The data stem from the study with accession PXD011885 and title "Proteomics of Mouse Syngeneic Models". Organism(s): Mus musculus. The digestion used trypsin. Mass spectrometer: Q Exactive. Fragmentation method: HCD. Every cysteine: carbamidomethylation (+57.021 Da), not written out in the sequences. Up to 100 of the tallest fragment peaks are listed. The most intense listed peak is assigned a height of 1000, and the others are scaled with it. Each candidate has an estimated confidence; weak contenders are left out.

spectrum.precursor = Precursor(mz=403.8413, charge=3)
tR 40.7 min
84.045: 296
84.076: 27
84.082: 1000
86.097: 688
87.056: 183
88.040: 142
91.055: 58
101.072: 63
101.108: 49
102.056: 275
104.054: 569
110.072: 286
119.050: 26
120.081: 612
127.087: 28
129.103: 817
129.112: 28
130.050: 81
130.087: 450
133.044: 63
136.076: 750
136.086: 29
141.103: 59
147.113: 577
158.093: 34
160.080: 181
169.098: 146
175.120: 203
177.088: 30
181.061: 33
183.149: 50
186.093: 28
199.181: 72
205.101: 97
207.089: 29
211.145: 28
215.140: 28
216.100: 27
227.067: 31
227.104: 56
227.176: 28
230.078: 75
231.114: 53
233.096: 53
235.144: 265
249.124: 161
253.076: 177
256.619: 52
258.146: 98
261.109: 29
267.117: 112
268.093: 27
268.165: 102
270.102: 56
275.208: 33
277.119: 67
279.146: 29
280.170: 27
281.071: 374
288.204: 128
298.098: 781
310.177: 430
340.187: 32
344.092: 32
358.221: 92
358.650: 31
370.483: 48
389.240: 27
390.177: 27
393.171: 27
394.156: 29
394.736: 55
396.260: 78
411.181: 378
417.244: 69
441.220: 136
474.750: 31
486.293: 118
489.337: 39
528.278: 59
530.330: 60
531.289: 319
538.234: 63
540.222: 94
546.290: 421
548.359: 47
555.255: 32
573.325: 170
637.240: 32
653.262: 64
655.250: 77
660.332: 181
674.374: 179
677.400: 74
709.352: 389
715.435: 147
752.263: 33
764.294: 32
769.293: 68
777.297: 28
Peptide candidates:
1) CHLEDNMYK: 99%
Formula: C50H76N14O17S2
Error: +5.5 ppm
Intensity explained: 56%
Source protein: Integrin beta-2 (Itgb2, P11835)
Residues: 287-295
Protein's organism: Mus musculus
Residues the ladder does not order: C1-H2
Explained peaks: Imm-E-H2O at 84.045, Imm-K-NH3 at 84.082, Imm-L/I at 86.097, Imm-N at 87.056, Imm-D at 88.040, Imm-K at 101.108, Imm-E at 102.056, Imm-M at 104.054, Imm-H at 110.072, y1-H2O at 129.103, y1-NH3 at 130.087, a1 at 133.044, Imm-Y at 136.076, y1 at 147.113, y6+++ at 267.117, a2 at 270.102, b2 at 298.098, y2 at 310.177, b3-H2O at 393.171, b3 at 411.181, y3 at 441.220, y4-NH3 at 538.234, b4 at 540.222, y4 at 555.255, b5-H2O at 637.240, y5-NH3 at 653.262, b5 at 655.250, b6-NH3 at 752.263, b6 at 769.293